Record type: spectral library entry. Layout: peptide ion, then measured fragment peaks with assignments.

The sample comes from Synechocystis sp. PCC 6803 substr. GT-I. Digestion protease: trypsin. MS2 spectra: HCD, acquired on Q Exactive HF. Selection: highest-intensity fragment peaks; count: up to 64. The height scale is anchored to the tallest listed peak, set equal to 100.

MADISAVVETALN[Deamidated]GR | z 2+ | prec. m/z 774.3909
130.069:4
175.090:14 "a2"
175.119:6 "y1"
201.124:15 "int IS"
203.085:21 "b2"
227.113:2
227.175:6
229.118:4 "int DI"
232.141:36 "y2"
254.151:4 "int ISA-H2O"
258.145:4 "int SAV"
272.106:2
272.160:2 "int ISA"
298.140:2 "int DIS-H2O"
300.155:4 "int ADI"
303.112:5
304.189:5
316.151:5 "int DIS"
318.112:89 "b3"
343.144:5
347.168:6 "y3"
360.123:4
369.177:7
387.133:3
387.187:5 "int ADIS"
403.201:23 "a4"
405.145:6
416.197:5
431.196:5 "b4"
434.207:2
440.214:2
441.144:4
458.171:14
458.225:2
460.253:6 "y4"
476.182:4
486.257:4
500.217:2 "b5-H2O"
518.228:6 "b5"
529.282:4
531.290:10 "y5"
547.291:6
557.242:2
557.295:4
571.255:7 "b6-H2O"
575.250:4
589.264:9 "b6"
632.336:21 "y6"
670.324:2 "b7-H2O"
674.319:2
688.334:5 "b7"
743.370:4 "y7-H2O"
761.379:41 "y7"
860.447:87 "y8"
871.455:7
941.503:2 "y9-H2O"
959.516:54 "y9"
1030.554:44 "y10"
1099.574:4 "y11-H2O"
1117.586:100 "y11"
1214.644:4
1230.673:11 "y12"
1345.692:11 "y13"
1416.734:6 "y14"
Estimated confidence: almost certain, 99%